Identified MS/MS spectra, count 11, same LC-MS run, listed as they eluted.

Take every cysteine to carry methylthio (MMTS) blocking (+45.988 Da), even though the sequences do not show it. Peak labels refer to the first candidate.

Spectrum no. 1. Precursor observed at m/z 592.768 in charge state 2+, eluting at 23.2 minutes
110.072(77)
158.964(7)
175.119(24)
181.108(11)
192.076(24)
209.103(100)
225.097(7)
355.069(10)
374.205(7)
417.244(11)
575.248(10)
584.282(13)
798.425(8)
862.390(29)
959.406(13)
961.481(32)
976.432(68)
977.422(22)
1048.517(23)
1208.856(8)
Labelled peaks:
- 175.12: y1
- 417.24: y3
- 862.39: y7
- 976.43: y8
- 209.10: b2
- 959.41: y8-NH3
- 181.11: a2
- 110.07: imm. H
Candidate sequences:
* AHNSENDLER - 0.90
PTMs: none
Elemental formula: C46H73N17O20
Explained intensity: 66%
Backbone bonds with an ion: 4 of 9
From protein: Sodium/potassium exporting P-type ATPase 5 (ENA5, Q12691)
Species: Saccharomyces cerevisiae
Observed mass: 1183.521 Da
Stretches of unproven order: A1-H2, S4-D7, L8-E9

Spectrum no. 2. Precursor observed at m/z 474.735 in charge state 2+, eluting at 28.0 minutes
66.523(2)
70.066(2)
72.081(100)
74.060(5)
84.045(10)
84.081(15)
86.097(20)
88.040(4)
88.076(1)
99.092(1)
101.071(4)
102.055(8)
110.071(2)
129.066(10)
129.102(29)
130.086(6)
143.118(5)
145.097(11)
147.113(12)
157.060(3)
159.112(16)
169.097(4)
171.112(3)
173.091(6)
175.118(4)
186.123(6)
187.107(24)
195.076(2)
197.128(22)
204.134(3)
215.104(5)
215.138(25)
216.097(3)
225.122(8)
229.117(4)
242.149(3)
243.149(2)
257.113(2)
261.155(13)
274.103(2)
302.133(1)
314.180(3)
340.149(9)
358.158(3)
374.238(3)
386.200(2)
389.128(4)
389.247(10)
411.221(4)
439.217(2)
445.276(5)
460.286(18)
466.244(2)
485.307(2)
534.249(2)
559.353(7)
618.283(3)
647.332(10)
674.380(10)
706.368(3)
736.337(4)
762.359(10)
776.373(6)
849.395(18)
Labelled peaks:
- 147.11: y1
- 204.13: y2
- 534.25: y5
- 647.33: y6
- 776.37: y7
- 173.09: b2
- 302.13: b3
- 129.10: y1-H2O
- 130.09: y1-NH3
- 186.12: y2-H2O
- 187.11: y2-NH3
- 74.06: a1
- 145.10: a2
- 84.05: imm. E-H2O
- 84.08: imm. K-NH3
- 86.10: imm. L/I
- 88.04: imm. D
- 102.06: imm. E
Candidate sequences:
* TAEINTDGK - 0.99
PTMs: none
Elemental formula: C38H65N11O17
Explained intensity: 32%
Backbone bonds with an ion: 5 of 8
From protein: Protein DFG16 (DFG16, Q99234)
Species: Saccharomyces cerevisiae
Observed mass: 947.455 Da
Stretches of unproven order: T1-A2, N5-D7

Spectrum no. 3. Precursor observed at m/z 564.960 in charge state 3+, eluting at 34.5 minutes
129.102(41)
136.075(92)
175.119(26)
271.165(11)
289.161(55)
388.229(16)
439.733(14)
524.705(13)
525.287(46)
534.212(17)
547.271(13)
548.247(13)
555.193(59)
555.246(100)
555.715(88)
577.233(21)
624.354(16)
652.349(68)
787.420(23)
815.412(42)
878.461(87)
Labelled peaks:
- 175.12: y1
- 289.16: y2
- 388.23: y3
- 525.29: y4
- 878.46: y7
- 439.73: y7^2
- 652.35: b6
- 815.41: b7
- 129.10: a2
- 624.35: a6
- 787.42: a7
- 136.08: imm. Y
Candidate sequences:
* GVRPNQYPQQHVNR - 0.90
PTMs: none
Elemental formula: C72H113N27O21
Explained intensity: 61%
Backbone bonds with an ion: 6 of 13
From protein: Morphogenesis-related protein MSB1 (MSB1, P21339)
Species: Saccharomyces cerevisiae
Observed mass: 1691.858 Da
Stretches of unproven order: G1-Q6, P8-Q10

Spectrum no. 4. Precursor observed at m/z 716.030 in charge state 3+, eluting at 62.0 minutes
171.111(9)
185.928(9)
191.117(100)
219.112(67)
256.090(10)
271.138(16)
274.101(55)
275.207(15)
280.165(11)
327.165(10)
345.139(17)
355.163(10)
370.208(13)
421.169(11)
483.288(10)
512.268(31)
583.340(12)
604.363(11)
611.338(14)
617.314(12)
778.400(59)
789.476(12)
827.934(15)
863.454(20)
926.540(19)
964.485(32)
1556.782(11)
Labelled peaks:
- 275.21: y2
- 604.36: y5
- 789.48: y7
- 926.54: y8
- 778.40: y14^2
- 827.93: y15^2
- 863.45: y16^2
- 964.49: y18^2
- 219.11: b2
- 421.17: b4
- 191.12: a2
- 171.11: internal AV
- 256.09: internal ASD-H2O
- 271.14: internal VGN
- 274.10: internal ASD
- 345.14: internal ASDA
Candidate sequences:
* FASDAVGNDTLEHGKDTIKK - 0.90
PTMs: none
Elemental formula: C92H148N26O33
Explained intensity: 77%
Backbone bonds with an ion: 8 of 19
From protein: NAD-specific glutamate dehydrogenase (GDH2, P33327)
Species: Saccharomyces cerevisiae
Observed mass: 2145.068 Da
Stretches of unproven order: F1-A2, S3-D4, G7-E12, G14-K15, D16-I18

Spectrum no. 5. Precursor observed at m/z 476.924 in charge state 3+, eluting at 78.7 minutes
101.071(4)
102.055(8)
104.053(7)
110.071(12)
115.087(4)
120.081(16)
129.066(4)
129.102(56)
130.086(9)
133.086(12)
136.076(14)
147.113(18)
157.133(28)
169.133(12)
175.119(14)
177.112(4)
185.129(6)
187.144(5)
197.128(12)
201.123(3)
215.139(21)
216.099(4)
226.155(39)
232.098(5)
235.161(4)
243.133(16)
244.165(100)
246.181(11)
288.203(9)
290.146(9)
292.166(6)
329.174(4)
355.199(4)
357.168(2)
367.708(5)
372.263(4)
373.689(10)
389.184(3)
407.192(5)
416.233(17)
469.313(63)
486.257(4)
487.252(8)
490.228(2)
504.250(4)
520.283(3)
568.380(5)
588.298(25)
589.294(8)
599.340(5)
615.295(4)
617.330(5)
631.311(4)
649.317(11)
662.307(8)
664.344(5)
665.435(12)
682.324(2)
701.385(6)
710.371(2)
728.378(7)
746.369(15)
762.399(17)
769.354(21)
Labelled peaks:
- 147.11: y1
- 244.17: y2
- 487.25: y4
- 588.30: y5
- 701.39: y6
- 599.34: b5
- 728.38: b6
- 129.10: y1-H2O
- 130.09: y1-NH3
- 226.16: y2-H2O
- 355.20: y3-H2O
- 177.11: b3-H2O^2
- 710.37: b6-H2O
- 486.26: internal KELD
- 102.06: imm. E
Candidate sequences:
* LKELDELTNEPK - 0.98
PTMs: none
Elemental formula: C62H105N15O23
Explained intensity: 38%
Backbone bonds with an ion: 6 of 11
From protein: S-adenosyl-L-methionine-dependent tRNA 4-demethylwyosine synthase (TYW1, Q08960)
Species: Saccharomyces cerevisiae
Observed mass: 1427.750 Da
Stretches of unproven order: L1-D5, N9-E10

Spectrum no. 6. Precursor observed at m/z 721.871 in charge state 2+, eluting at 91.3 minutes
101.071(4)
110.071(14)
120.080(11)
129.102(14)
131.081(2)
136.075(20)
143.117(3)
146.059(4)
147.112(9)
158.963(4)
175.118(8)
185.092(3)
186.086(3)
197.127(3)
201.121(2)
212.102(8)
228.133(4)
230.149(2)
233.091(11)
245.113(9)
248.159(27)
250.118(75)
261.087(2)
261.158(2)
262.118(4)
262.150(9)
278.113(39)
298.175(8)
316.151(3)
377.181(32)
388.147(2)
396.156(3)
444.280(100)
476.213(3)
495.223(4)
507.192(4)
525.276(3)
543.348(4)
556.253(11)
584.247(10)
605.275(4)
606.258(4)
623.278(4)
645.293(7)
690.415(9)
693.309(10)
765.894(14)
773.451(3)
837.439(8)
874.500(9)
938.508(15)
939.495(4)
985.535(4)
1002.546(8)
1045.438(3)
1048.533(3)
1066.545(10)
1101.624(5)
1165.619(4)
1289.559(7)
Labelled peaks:
- 147.11: y1
- 248.16: y2
- 444.28: y4
- 543.35: y5
- 690.42: y6
- 1066.55: y9
- 1165.62: y10
- 278.11: b2
- 377.18: b3
- 129.10: y1-H2O
- 230.15: y2-H2O
- 773.45: y7-CH4SO
- 874.50: y8-CH4SO
- 1048.53: y9-H2O
- 1101.62: y10-CH4SO
- 261.09: b2-NH3
- 250.12: a2
- 197.13: internal VP
- 201.12: internal VT
- 228.13: internal VQ
- 298.18: internal PVT
- 396.16: internal TM(ox)F
- 476.21: internal VQTM(ox)
- 495.22: internal TM(ox)FV
- 101.07: imm. Q
- 120.08: imm. F
- 136.08: imm. Y
Candidate sequences:
* NYVQTM(ox)FVPVTK - 0.99
PTMs: oxidation on M6
Elemental formula: C66H103N15O19S
Explained intensity: 66%
Backbone bonds with an ion: 7 of 11
From protein: ERAD-associated E3 ubiquitin-protein ligase DOA10 (SSM4, P40318)
Species: Saccharomyces cerevisiae
Observed mass: 1441.727 Da
Stretches of unproven order: N1-Y2, Q4-M6, P9-V10

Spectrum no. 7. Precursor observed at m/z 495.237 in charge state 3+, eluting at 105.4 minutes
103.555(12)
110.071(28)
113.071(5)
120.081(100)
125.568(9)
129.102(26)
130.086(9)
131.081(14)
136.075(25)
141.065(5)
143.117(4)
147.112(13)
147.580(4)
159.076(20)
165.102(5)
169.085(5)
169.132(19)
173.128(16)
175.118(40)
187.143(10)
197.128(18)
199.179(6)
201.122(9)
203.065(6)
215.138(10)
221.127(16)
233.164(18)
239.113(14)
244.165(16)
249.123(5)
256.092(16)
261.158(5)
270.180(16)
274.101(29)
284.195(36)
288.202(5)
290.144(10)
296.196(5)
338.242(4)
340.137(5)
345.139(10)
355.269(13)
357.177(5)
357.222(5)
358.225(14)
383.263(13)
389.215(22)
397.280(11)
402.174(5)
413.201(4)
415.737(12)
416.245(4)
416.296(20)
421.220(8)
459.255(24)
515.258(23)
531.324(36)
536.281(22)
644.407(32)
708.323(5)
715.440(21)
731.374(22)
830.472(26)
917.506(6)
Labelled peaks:
- 175.12: y1
- 290.14: y2
- 389.22: y3
- 536.28: y4
- 708.32: y6
- 239.11: b2
- 402.17: b3
- 515.26: b4
- 249.12: b4-H2O^2
- 110.07: imm. H
- 120.08: imm. F
- 136.08: imm. Y
Candidate sequences:
* HTYLFNGDFVDR - 0.99
PTMs: none
Elemental formula: C68H94N18O20
Explained intensity: 31%
Backbone bonds with an ion: 8 of 11
From protein: Serine/threonine-protein phosphatase T (PPT1, P53043)
Species: Saccharomyces cerevisiae
Observed mass: 1482.689 Da
Stretches of unproven order: H1-T2, F5-N6, G7-D8

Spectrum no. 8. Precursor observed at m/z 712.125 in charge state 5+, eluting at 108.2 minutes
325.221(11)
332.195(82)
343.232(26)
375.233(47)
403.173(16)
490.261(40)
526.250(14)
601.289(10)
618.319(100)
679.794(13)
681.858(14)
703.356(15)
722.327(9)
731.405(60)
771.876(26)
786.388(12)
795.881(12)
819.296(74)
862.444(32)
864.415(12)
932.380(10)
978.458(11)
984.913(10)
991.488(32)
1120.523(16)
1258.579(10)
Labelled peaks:
- 375.23: y3
- 490.26: y4
- 618.32: y5
- 731.41: y6
- 862.44: y7
- 991.49: y8
- 1120.52: y9
- 795.88: y13^2
- 864.42: y14^2
- 343.23: b3
- 601.29: y5-NH3
- 325.22: b3-H2O
Candidate sequences:
* TKLSESEQHYFNSYDHYGIHEEMLQDTVR - 0.90
PTMs: none
Elemental formula: C155H226N42O53S
Explained intensity: 56%
Backbone bonds with an ion: 10 of 28
From protein: Protein arginine N-methyltransferase 1 (HMT1, P38074)
Species: Saccharomyces cerevisiae
Observed mass: 3555.589 Da
Stretches of unproven order: T1-L3, S4-D15, Y17-H20, T27-R29

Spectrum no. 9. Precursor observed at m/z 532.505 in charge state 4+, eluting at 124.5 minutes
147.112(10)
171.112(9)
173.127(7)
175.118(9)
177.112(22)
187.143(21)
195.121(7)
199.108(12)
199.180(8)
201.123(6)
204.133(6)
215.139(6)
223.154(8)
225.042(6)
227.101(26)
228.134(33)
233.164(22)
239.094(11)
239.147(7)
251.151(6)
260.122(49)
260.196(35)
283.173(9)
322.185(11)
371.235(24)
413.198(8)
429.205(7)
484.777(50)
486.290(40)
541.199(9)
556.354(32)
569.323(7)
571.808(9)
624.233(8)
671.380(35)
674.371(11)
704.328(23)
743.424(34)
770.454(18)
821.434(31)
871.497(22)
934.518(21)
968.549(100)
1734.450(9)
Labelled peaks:
- 147.11: y1
- 260.20: y2
- 195.12: y3^2
- 486.29: y4
- 674.37: y6
- 821.43: y7
- 934.52: y8
- 571.81: y10^2
- 541.20: b6
- 371.24: y3-H2O
- 569.32: y5-H2O
- 624.23: b7-H2O
- 322.19: internal LAH
Candidate sequences:
* SSHDGGTDDLAHLFSTPEIK - 0.90
PTMs: none
Elemental formula: C91H139N25O34
Explained intensity: 26%
Backbone bonds with an ion: 9 of 19
From protein: RHO GTPase-activating protein RGD1 (RGD1, P38339)
Species: Saccharomyces cerevisiae
Observed mass: 2125.991 Da
Stretches of unproven order: S1-G6, T7-L10, A11-H12, S15-T16

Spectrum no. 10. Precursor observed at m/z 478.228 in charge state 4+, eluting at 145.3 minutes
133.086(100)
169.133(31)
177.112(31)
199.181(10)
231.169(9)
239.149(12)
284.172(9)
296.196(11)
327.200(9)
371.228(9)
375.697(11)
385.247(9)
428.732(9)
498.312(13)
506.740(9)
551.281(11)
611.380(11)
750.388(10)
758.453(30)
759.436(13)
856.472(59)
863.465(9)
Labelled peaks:
- 551.28: y5
- 750.39: b6
- 375.70: b6^2
- 863.47: b7
- 506.74: b8^2
Candidate sequences:
* HRLDLDLCEAFGPSYK - 0.90
PTMs: only the fixed ones
Elemental formula: C84H128N22O25S2
Explained intensity: 12%
Backbone bonds with an ion: 4 of 15
From protein: Transcriptional regulatory protein SIN3 (SIN3, P22579)
Species: Saccharomyces cerevisiae
Observed mass: 1908.883 Da
Stretches of unproven order: H1-D6, E9-F11, G12-K16

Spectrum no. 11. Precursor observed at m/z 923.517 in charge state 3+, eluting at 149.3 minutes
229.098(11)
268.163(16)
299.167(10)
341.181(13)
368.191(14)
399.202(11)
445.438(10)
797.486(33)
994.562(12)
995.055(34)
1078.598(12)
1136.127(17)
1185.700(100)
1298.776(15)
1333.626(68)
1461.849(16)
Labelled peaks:
- 797.49: y7
- 1185.70: y10
- 1298.78: y11
- 1461.85: y12
- 994.56: y17^2
- 1078.60: y19^2
- 299.17: b3
- 368.19: b4-H2O
- 341.18: internal KPD
Candidate sequences:
* LANSLNPAPLTNTYIPYKPDAILIR - 0.90
PTMs: none
Elemental formula: C128H206N32O36
Explained intensity: 57%
Backbone bonds with an ion: 7 of 24
From protein: Uncharacterized protein YML020W (YML020W, Q03722)
Species: Saccharomyces cerevisiae
Observed mass: 2767.529 Da
Stretches of unproven order: L1-N3, S4-N6, P7-A8, P9-T13, P16-K18, P19-R25

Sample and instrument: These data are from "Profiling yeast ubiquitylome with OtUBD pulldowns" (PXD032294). The sample was obtained from Saccharomyces cerevisiae. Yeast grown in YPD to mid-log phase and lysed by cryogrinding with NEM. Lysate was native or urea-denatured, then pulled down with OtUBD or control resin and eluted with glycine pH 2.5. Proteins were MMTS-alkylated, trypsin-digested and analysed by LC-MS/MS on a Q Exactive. Sample conditions: material: whole cell lysate, affinity pulldown eluate; medium: YPD; time: mid-exponential phase. Digestion protease: trypsin. The mass spectrometer used for acquisition was Q Exactive.